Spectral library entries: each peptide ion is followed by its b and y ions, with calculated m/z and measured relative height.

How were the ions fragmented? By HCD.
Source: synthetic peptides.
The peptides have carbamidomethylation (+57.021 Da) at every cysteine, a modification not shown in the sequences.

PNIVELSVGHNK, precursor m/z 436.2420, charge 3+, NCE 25
147.113|13.33 "y1", 212.103|36.89 "b2", 228.122|9.67 "y4^2+", 261.156|20.20 "y2", 277.656|23.60 "y5^2+",
321.172|31.10 "y6^2+", 325.187|30.37 "b3", 377.714|27.66 "y7^2+", 398.215|14.55 "y3", 424.255|25.12 "b4",
442.235|10.69 "y8^2+", 455.236|100.00 "y4", 491.769|28.54 "y9^2+", 548.311|33.03 "y10^2+", 553.298|87.26 "b5",
554.305|74.22 "y5", 605.333|45.87 "y11^2+", 641.337|75.05 "y6", 666.382|45.58 "b6", 753.414|16.58 "b7",
754.421|28.44 "y7", 883.463|17.61 "y8", 982.532|16.67 "y9"

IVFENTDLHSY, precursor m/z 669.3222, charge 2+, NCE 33
182.081|16.16 "y1", 213.160|96.44 "b2", 269.113|10.88 "y2", 360.228|9.90 "b3", 406.172|100.00 "y3",
489.271|1.94 "b4", 519.256|23.74 "y4", 563.246|5.10 "y9^2+", 634.283|18.43 "y5", 735.331|18.12 "y6",
849.374|55.47 "y7", 978.416|36.08 "y8", 1125.485|91.50 "y9", 1224.553|15.26 "y10"

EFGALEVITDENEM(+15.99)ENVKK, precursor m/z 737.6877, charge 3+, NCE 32
147.113|46.88 "y1", 275.208|49.63 "y2", 277.118|22.95 "b2", 334.140|34.81 "b3", 374.276|11.57 "y3",
405.177|18.19 "b4", 488.319|26.81 "y4", 504.245|7.51 "y8^2+", 568.766|18.84 "y9^2+", 617.362|18.24 "y5",
626.280|20.07 "y10^2+", 676.804|78.76 "y11^2+", 733.346|85.94 "y12^2+", 746.372|9.06 "b7", 764.397|20.37 "y6",
782.880|59.28 "y13^2+", 847.401|51.03 "y14^2+", 893.440|25.95 "y7", 903.943|25.73 "y15^2+", 967.972|14.55 "y17^2+",
1007.483|30.83 "y8", 1136.525|30.15 "y9", 1251.552|45.63 "y10", 1352.600|100.00 "y11", 1465.684|33.54 "y12",
1564.752|11.51 "y13"

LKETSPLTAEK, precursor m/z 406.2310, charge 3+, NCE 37
147.113|64.70 "y1", 224.624|3.01 "y4^2+", 242.186|14.37 "b2", 276.155|54.98 "y2", 329.692|10.27 "y6^2+",
347.193|55.32 "y3", 371.229|11.52 "b3", 373.208|2.48 "y7^2+", 448.240|100.00 "y4", 559.309|24.79 "b5",
561.324|32.32 "y5", 656.361|2.77 "b6", 658.377|17.57 "y6"

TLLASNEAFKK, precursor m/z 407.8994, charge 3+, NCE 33
147.113|35.30 "y1", 215.139|54.98 "b2", 275.208|40.62 "y2", 328.223|4.90 "b3", 412.219|28.08 "y7^2+",
422.276|31.62 "y3", 447.738|23.88 "y8^2+", 493.313|35.67 "y4", 504.280|10.68 "y9^2+", 622.356|22.63 "y5",
736.399|33.89 "y6", 823.431|100.00 "y7", 894.468|81.88 "y8"

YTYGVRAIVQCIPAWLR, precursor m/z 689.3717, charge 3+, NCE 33
175.119|7.92 "y1", 265.118|11.83 "b2", 288.203|1.47 "y2", 321.690|12.70 "y5^2+", 370.690|0.31 "b6^2+",
406.208|1.80 "b7^2+", 462.751|1.03 "b8^2+", 474.282|5.09 "y3", 485.203|0.57 "b4", 512.285|1.54 "b9^2+",
545.319|6.14 "y4", 576.314|2.30 "b10^2+", 642.372|100.00 "y5", 656.329|2.32 "b11^2+", 740.373|1.43 "b6",
741.922|2.76 "y12^2+", 755.456|7.98 "y6", 791.456|1.90 "y13^2+", 811.410|4.34 "b7", 819.967|14.44 "y14^2+",
901.498|48.63 "y15^2+", 915.487|15.43 "y7", 924.494|10.65 "b8", 952.022|12.52 "y16^2+", 1023.562|12.48 "b9",
1043.546|7.02 "y8", 1142.614|2.64 "y9", 1151.621|9.16 "b10", 1255.698|0.44 "y10", 1311.651|6.38 "b11",
1326.735|0.51 "y11", 1424.735|1.40 "b12"

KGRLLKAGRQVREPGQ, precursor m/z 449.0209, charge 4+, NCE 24
147.076|6.91 "y1", 284.700|2.77 "b5^2+", 301.151|4.34 "y3", 327.554|4.20 "b9^3+", 348.748|7.26 "b6^2+",
384.266|1.58 "b7^2+", 409.230|5.40 "y11^3+", 455.297|1.88 "b12^3+", 455.309|1.88 "b4", 498.311|9.71 "b13^3+",
513.776|4.16 "y9^2+", 530.662|1.63 "b14^3+", 549.294|36.47 "y10^2+", 549.669|16.66 "b15^3+", 555.660|100.00 "y15^3+",
568.393|4.77 "b5", 613.342|14.72 "y11^2+", 813.421|1.84 "y7"

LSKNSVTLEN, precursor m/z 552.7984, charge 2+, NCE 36
133.061|100.00 "y1", 201.123|6.99 "b2", 262.103|15.61 "y2", 329.218|4.72 "b3", 365.708|6.02 "b7^2+",
375.187|5.21 "y3", 422.250|2.49 "b8^2+", 443.261|13.89 "b4", 476.235|2.04 "y4", 530.293|12.52 "b5",
575.304|2.73 "y5", 629.362|11.02 "b6", 730.409|26.10 "b7", 843.493|9.48 "b8", 904.473|4.15 "y8",
972.536|2.74 "b9", 991.505|7.26 "y9"

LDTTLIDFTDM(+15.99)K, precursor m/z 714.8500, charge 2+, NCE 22
147.113|4.15 "y1", 229.118|26.12 "b2", 294.148|14.69 "y2", 330.166|16.52 "b3", 409.175|14.03 "y3",
431.214|23.93 "b4", 499.747|2.70 "y8^2+", 510.223|17.35 "y4", 544.298|50.88 "b5", 550.271|2.17 "y9^2+",
600.794|23.96 "y10^2+", 657.291|18.18 "y5", 657.382|18.46 "b6", 772.318|84.86 "y6", 885.402|100.00 "y7",
919.477|3.05 "b8", 998.486|32.03 "y8", 1020.525|1.94 "b9", 1099.534|16.81 "y9", 1135.552|1.90 "b10",
1200.582|14.77 "y10", 1282.587|1.24 "b11", 1315.609|4.55 "y11"

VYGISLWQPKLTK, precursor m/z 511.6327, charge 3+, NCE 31
147.113|35.74 "y1", 248.160|13.75 "y2", 263.139|31.42 "b2", 320.160|24.11 "b3", 361.245|4.66 "y3",
450.769|16.20 "y7^2+", 507.311|18.63 "y8^2+", 550.827|67.09 "y9^2+", 586.392|83.11 "y5", 607.369|15.64 "y10^2+",
635.880|100.00 "y11^2+", 714.451|23.78 "y6", 717.411|39.28 "y12^2+", 900.530|65.09 "y7", 1013.614|14.10 "y8",
1100.646|33.86 "y9"

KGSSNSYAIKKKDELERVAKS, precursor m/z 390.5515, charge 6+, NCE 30
106.050|46.44 "y1", 137.081|10.77 "b3^2+", 186.124|49.96 "b2", 234.145|15.89 "y2", 273.156|36.52 "b3",
280.679|5.74 "y5^2+", 305.182|7.42 "y3", 345.201|6.97 "y6^2+", 360.188|38.30 "b4", 392.219|4.57 "y10^3+",
401.743|14.11 "y7^2+", 434.917|8.81 "y11^3+", 466.264|20.84 "y8^2+", 474.231|7.18 "b5", 477.616|49.15 "y12^3+",
515.310|42.64 "y13^3+", 523.777|21.64 "y9^2+", 538.989|100.00 "y14^3+", 560.352|5.38 "y5", 587.825|36.10 "y10^2+",
593.344|16.79 "y15^3+", 622.355|8.22 "y16^3+", 651.872|40.83 "y11^2+", 689.394|12.82 "y6", 715.920|31.12 "y12^2+",
772.462|4.09 "y13^2+", 802.478|8.31 "y7", 807.981|6.67 "y14^2+", 931.521|8.73 "y8", 1046.548|9.72 "y9",
1174.643|6.24 "y10"

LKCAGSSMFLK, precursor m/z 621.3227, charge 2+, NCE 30
147.113|43.16 "y1", 242.186|19.84 "b2", 260.197|23.21 "y2", 982.448|44.68 "b9", 1000.459|100.00 "y9",
1095.533|22.24 "b10"

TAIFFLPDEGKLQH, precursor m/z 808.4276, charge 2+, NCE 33
156.077|25.10 "y1", 173.092|40.94 "b2", 284.135|5.28 "y2", 286.176|53.76 "b3", 397.219|10.38 "y3",
433.245|24.12 "b4", 462.233|17.87 "y8^2+", 518.775|6.46 "y9^2+", 525.314|4.54 "y4", 580.313|13.95 "b5",
582.336|12.68 "y5", 665.843|1.94 "y11^2+", 711.378|15.25 "y6", 722.385|1.05 "y12^2+", 790.450|0.76 "b7",
826.405|6.52 "y7", 923.458|100.00 "y8", 1036.542|20.28 "y9", 1183.611|14.18 "y10", 1330.679|10.95 "y11",
1332.720|0.87 "b12", 1443.763|1.52 "y12", 1460.778|0.64 "b13"

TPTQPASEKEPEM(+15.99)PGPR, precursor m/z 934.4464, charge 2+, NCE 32
175.119|1.83 "y1", 199.108|35.01 "b2", 272.172|2.55 "y2", 300.155|16.37 "b3", 329.193|2.56 "y3",
426.246|26.71 "y4", 428.214|86.96 "b4", 525.267|4.25 "b5", 573.281|15.03 "y5", 596.304|11.67 "b6",
636.798|3.92 "y11^2+", 672.317|3.30 "y12^2+", 683.336|3.90 "b7", 720.843|96.24 "y13^2+", 784.872|14.26 "y14^2+",
799.377|64.01 "y7", 812.378|8.34 "b8", 835.396|26.39 "y15^2+", 883.923|29.83 "y16^2+", 928.419|28.91 "y8",
940.473|8.69 "b9", 1056.514|22.42 "y9", 1069.516|20.72 "b10", 1166.569|2.04 "b11", 1185.557|12.79 "y10",
1272.589|18.63 "y11", 1295.611|5.67 "b12", 1343.626|11.99 "y12", 1440.679|100.00 "y13", 1442.647|3.23 "b13",
1568.737|2.50 "y14", 1669.785|4.28 "y15"